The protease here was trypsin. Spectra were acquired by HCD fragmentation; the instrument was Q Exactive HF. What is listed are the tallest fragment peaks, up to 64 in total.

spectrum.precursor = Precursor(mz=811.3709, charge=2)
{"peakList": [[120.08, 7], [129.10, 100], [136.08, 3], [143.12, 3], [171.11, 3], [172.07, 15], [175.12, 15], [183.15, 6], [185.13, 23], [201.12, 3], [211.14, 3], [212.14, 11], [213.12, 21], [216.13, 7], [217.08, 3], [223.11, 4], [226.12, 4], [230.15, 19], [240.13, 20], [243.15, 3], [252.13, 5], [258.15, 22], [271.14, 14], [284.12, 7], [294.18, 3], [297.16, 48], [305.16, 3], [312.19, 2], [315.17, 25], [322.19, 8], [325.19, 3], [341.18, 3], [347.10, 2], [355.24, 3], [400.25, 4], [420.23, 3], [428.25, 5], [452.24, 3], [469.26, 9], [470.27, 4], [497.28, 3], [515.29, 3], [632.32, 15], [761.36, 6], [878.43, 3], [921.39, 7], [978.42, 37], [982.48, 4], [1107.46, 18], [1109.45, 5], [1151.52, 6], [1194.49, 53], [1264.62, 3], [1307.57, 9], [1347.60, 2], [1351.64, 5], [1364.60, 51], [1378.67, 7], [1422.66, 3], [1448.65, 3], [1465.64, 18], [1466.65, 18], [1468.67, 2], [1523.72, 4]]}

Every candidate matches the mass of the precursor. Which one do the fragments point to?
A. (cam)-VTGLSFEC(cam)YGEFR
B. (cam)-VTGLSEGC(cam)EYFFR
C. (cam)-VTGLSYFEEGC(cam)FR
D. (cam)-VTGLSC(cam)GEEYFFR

Answer: B

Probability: 85%
Fragment ions: a(1) 129.10; y(9) 1194.49; y(11) 1364.60; b(3)-H2O 297.16; y(7) 978.42; b(3) 315.17; b(2) 258.15; b(2)-H2O 240.13; a(2) 230.15; y(12) iso1 1466.65; y(8) 1107.46; y(12) 1465.64; y(4) 632.32; y(1) 175.12; y(10) 1307.57; y(3) 469.26; y(2) 322.19; F immonium 120.08; y(6) 921.39; y(5) 761.36; b(4) 428.25; a(4) 400.25; Y immonium 136.08; internal GL-CO 143.12; internal LS 201.12; internal SE 217.08; internal GL 171.11; b(5) 515.29; y(2)-NH3 305.16; internal EGC(cam) 347.10